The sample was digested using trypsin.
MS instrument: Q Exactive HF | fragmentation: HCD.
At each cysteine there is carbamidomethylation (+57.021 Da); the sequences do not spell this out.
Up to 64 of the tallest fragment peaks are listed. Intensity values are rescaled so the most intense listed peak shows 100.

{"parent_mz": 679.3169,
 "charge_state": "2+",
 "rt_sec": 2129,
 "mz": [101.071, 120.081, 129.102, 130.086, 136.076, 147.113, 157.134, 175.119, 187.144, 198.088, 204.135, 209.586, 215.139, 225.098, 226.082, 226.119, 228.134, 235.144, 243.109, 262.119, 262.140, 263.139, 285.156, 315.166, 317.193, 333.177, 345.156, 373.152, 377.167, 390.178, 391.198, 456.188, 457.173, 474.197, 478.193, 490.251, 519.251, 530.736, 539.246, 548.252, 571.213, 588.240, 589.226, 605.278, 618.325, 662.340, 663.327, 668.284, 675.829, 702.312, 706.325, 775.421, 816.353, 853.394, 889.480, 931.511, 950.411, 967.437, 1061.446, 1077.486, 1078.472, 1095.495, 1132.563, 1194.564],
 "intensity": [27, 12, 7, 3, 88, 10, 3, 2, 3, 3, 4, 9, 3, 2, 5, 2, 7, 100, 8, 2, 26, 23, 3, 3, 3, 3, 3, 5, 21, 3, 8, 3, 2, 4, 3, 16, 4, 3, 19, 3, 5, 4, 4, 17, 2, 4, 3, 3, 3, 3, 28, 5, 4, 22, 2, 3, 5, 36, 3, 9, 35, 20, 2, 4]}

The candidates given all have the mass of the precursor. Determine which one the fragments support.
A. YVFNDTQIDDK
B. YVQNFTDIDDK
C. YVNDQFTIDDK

B, that is, YVQNFTDIDDK.

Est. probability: 99%
Peak labels: 235.14 = a2 | 136.08 = Imm-Y | 967.44 = y8 | 706.33 = y6 | 101.07 = Imm-Q | 262.14 = y2 | 263.14 = b2 | 853.39 = y7 | 377.17 = y3 | 1095.50 = y9 | 539.25 = y9-H2O++ | 605.28 = y5 | 490.25 = y4 | 120.08 = Imm-F | 147.11 = y1 | 1077.49 = y9-H2O | 391.20 = b3 | 243.11 = internal-QN | 129.10 = y1-H2O | 228.13 = internal-VQ | 950.41 = y8-NH3 | 1194.56 = y10 | 130.09 = y1-NH3 | 478.19 = internal-NFTD | 390.18 = internal-QNF | 345.16 = y6-NH3++ | 548.25 = y9++ | 262.12 = internal-NF